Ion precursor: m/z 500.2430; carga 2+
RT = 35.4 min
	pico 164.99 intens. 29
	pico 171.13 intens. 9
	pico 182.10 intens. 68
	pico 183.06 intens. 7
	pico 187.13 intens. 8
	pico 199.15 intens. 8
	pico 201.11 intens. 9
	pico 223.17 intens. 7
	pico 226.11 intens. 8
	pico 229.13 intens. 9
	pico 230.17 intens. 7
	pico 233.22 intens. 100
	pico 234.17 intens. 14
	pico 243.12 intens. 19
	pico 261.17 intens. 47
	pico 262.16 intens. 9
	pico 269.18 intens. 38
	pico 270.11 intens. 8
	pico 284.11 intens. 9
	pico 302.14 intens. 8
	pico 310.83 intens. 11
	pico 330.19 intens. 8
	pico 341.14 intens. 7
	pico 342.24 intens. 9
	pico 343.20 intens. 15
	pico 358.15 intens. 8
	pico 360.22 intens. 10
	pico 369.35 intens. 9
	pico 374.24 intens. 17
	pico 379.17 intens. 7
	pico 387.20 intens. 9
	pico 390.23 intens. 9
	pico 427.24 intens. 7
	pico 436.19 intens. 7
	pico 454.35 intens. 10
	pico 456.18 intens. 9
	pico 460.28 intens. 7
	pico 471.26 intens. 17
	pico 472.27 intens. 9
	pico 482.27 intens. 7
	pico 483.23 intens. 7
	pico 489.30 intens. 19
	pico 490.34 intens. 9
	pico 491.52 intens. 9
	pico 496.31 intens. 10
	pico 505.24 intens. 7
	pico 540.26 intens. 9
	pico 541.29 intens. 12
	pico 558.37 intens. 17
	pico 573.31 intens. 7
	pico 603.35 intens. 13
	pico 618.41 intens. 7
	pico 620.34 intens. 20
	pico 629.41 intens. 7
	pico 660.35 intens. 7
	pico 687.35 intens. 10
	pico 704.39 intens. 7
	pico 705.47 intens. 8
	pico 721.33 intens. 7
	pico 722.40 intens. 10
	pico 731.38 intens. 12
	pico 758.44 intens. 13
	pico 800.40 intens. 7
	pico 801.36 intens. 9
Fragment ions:
y1	182.10
y2	269.18
b2	261.17
b3	374.24
b4	489.30
b5	603.35
b6	731.38
y3-H2O	379.17
y6-H2O	721.33
b2-H2O	243.12
b4-H2O	471.26
b7-H2O	800.40
b7-NH3	801.36
a2	233.22
ID: FILDNQSY
Reliability: 99%
Chemical formula: C46H66N10O15
Monoisotopic mass: 998.4709 Da
Precursor mass error: +0.5 ppm
Cleavages seen: 6 of 7
Observed mass: 998.471 Da
Peptide ends: one end was not made by the enzyme
Stretches of unproven order: F1-I2

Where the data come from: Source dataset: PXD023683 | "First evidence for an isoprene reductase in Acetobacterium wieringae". An anaerobic enrichment culture dominated by Acetobacterium wieringae (with a minor Comamonas sp.) was grown on H2/bicarbonate with or without isoprene to find proteins involved in isoprene reduction to methylbutene. Label-free comparative metaproteomics of replicate cultures from both conditions was combined with metagenome-assembled genomes. Recorded for this sample: organism: enrichment culture (Acetobacterium wieringae and Comamonas sp.); material: cells; medium: H2/bicarbonate minimal medium; treatment: no isoprene; time: 10 days. Peptides were produced with trypsin as the protease. Mass spectrometer Orbitrap Fusion Lumos, fragmentation HCD. Fragments were measured at unit resolution, so match them within 0.5 m/z.